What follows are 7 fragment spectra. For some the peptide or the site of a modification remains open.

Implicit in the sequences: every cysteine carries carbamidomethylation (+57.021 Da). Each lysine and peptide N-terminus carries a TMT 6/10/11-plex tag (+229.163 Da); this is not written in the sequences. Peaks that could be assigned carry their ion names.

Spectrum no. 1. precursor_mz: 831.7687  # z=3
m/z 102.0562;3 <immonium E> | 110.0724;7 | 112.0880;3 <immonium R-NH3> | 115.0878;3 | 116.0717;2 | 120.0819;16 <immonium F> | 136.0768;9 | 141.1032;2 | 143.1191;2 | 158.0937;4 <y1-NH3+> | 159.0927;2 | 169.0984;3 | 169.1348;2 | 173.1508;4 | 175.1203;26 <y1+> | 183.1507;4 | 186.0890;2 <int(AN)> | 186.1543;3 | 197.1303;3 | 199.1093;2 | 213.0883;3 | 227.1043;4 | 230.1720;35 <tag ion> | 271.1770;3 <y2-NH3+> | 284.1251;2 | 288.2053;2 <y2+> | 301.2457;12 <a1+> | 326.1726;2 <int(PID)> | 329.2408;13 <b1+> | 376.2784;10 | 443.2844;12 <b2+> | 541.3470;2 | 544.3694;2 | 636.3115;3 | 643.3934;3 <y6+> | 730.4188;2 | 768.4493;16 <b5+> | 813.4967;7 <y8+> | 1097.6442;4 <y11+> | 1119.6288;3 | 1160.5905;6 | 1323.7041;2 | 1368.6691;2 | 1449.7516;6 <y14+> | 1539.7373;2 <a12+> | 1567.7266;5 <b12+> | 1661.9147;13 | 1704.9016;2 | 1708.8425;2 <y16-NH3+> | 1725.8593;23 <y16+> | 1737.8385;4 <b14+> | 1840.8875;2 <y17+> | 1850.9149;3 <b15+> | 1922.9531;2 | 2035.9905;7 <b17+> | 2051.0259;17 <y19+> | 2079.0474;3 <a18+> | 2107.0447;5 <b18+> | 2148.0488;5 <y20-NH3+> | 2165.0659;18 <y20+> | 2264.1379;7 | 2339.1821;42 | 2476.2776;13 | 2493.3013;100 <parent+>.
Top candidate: VNPIDFENSEGNLGLANAVLR with a sodium ion in place of a proton (+21.982 Da); the site is not settled, 90%
Taxon: Cupriavidus necator

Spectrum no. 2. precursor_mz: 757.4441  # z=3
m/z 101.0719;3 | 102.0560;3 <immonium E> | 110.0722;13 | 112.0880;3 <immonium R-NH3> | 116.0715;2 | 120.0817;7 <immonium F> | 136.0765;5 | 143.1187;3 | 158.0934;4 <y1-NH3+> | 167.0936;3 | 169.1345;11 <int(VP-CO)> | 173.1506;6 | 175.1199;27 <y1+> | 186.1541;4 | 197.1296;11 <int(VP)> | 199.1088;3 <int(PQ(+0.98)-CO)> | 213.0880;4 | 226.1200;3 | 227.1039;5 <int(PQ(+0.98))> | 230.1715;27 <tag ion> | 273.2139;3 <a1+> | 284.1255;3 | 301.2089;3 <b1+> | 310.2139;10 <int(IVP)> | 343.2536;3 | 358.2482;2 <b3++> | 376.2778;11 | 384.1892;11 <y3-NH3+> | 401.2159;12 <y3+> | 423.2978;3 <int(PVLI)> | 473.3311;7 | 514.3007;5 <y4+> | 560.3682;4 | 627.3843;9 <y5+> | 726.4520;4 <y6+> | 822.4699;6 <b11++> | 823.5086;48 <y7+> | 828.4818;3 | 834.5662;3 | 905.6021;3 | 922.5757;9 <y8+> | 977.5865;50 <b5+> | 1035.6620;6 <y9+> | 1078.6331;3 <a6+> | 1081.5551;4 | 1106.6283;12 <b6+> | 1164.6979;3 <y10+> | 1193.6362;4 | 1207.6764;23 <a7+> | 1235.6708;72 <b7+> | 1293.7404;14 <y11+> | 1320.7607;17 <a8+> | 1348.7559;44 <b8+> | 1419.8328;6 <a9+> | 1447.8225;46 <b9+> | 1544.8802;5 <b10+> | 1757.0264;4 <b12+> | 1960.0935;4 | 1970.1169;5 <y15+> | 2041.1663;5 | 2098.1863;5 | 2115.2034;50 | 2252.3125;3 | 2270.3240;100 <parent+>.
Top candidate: AGKFDEEIVPVLIPQ(+0.98)R, 98%
Modifications: deamidation on Q15
Taxon: Cupriavidus necator
Residues whose order the peaks leave open: G2-K3, F4-D5, P14-Q15

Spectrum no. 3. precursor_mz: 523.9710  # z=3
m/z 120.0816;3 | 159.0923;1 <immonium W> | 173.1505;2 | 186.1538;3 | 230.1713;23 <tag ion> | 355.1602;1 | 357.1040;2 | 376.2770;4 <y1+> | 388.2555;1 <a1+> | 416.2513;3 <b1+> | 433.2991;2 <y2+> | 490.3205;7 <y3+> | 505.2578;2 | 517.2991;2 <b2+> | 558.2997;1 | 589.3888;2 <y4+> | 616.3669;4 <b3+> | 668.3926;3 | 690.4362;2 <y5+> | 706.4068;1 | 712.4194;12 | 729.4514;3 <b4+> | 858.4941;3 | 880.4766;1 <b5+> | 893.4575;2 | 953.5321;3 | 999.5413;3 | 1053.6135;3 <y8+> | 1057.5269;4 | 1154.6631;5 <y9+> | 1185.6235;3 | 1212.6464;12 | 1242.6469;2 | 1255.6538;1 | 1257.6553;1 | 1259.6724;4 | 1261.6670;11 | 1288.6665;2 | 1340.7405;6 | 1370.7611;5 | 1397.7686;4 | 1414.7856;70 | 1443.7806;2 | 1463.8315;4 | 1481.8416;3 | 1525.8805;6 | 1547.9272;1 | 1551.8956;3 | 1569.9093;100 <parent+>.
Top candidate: WTVLETVGGK with a sodium ion in place of a proton (+21.982 Da); the site is not settled, 40%

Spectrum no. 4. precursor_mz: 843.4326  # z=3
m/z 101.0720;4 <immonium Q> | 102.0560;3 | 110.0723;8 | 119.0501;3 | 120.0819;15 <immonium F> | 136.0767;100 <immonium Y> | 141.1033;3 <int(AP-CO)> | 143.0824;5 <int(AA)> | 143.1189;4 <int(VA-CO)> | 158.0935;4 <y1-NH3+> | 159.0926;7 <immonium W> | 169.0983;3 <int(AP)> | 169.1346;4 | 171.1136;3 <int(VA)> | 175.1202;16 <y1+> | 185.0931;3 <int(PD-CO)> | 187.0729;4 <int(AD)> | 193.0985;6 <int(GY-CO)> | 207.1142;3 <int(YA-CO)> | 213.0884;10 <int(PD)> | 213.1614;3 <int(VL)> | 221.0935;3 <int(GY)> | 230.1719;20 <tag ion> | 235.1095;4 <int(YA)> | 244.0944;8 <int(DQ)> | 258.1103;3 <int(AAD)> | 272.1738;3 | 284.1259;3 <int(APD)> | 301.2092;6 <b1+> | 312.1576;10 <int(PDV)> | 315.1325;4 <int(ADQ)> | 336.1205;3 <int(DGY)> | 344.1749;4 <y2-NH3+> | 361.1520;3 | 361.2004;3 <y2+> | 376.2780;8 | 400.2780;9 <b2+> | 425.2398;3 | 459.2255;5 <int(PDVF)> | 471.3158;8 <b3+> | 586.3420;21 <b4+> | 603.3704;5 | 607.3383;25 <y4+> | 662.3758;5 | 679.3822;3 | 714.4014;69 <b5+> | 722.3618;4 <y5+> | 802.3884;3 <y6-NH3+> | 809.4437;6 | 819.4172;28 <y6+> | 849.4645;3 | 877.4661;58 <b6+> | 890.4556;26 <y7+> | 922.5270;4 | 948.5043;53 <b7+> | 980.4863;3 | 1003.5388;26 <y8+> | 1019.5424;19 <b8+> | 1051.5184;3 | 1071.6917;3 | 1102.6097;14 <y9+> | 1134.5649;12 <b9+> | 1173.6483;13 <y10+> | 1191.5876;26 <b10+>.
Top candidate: AVADQYAADGYAVLAPDVFWR via the M+1 peak, 99%
Modifications: only the fixed ones
Taxon: Cupriavidus necator
Residues whose order the peaks leave open: V18-F19

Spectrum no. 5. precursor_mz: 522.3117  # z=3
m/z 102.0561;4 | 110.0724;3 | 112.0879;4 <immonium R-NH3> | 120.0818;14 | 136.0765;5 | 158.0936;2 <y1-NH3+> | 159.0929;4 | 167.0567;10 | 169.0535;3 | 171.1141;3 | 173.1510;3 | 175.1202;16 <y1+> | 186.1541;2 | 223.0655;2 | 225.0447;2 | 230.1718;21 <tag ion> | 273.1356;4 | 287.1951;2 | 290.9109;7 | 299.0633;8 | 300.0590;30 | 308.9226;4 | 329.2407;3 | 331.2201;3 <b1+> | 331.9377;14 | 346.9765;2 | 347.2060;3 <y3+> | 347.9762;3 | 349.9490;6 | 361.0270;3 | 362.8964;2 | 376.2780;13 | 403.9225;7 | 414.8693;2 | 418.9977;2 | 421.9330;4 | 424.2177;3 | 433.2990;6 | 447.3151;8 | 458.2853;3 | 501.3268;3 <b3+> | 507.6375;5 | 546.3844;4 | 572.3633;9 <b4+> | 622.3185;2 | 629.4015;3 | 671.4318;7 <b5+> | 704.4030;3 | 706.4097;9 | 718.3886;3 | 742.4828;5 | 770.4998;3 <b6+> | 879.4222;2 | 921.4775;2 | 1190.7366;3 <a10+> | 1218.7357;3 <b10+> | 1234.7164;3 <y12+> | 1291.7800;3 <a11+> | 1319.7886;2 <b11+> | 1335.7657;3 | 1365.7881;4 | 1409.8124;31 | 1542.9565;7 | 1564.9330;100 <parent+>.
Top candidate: TIGAVVLLAETAR with a sodium ion in place of a proton (+21.982 Da) (unlocalised), 40%

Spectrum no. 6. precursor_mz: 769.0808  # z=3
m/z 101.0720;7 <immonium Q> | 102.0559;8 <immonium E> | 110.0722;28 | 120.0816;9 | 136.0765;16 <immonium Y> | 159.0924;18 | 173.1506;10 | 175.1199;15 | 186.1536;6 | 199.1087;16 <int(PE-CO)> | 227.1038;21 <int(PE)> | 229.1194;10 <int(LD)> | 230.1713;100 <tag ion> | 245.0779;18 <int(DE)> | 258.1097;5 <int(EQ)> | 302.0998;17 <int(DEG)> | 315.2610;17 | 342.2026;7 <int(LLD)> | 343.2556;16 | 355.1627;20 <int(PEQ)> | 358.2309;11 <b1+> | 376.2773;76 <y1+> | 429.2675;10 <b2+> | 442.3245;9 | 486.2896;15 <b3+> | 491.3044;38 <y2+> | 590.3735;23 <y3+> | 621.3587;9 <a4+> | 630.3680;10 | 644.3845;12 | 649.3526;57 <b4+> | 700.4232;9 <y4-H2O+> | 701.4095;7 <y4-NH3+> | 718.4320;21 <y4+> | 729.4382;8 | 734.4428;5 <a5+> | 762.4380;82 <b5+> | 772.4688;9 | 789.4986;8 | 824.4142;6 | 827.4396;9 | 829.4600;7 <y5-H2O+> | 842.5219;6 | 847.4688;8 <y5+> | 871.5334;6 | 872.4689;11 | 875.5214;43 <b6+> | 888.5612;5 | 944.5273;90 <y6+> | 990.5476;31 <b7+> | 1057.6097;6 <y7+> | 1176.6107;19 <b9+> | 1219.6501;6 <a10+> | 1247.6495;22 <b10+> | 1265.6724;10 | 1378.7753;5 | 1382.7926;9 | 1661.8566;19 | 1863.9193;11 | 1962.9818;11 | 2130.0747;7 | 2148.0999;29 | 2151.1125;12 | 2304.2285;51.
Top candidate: QAGYLLDEGALPEQVDK via the M+1 peak, 90%
Modifications: only the fixed ones
Taxon: Cupriavidus necator
Residues whose order the peaks leave open: E8-G9

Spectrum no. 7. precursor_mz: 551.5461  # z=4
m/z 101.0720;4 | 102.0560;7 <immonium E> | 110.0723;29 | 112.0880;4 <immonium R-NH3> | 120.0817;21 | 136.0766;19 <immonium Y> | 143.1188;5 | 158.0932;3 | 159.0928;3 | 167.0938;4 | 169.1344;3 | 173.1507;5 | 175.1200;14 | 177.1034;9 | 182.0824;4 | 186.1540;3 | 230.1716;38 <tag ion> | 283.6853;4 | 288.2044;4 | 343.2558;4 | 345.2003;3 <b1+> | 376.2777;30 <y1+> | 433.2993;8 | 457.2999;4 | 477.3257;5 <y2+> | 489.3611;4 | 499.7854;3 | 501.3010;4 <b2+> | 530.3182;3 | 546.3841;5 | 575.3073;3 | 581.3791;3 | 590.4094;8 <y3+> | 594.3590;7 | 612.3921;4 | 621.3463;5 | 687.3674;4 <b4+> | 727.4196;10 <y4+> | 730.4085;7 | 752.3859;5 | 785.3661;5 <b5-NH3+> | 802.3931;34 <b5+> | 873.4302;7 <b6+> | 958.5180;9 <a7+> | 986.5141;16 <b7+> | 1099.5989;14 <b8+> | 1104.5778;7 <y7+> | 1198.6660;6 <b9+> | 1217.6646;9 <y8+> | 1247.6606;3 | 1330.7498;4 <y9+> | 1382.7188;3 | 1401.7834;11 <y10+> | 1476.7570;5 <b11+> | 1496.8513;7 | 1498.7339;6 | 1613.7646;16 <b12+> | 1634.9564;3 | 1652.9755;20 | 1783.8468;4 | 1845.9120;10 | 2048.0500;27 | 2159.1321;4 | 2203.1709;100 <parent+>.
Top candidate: DRGEDALIVYDDLTK, carrying a sodium ion in place of a proton (+21.982 Da) at an undetermined site, 90%
Taxon: Cupriavidus necator

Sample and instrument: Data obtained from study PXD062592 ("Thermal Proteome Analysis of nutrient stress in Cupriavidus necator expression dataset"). The biological source of the sample is Cupriavidus necator H16. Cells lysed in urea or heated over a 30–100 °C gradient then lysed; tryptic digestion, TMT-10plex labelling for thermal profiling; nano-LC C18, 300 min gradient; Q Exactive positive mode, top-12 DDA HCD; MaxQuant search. The protease used was trypsin. MS used: Q Exactive. Where isotope peaks gave a fragment's charge, it was converted to its singly charged m/z.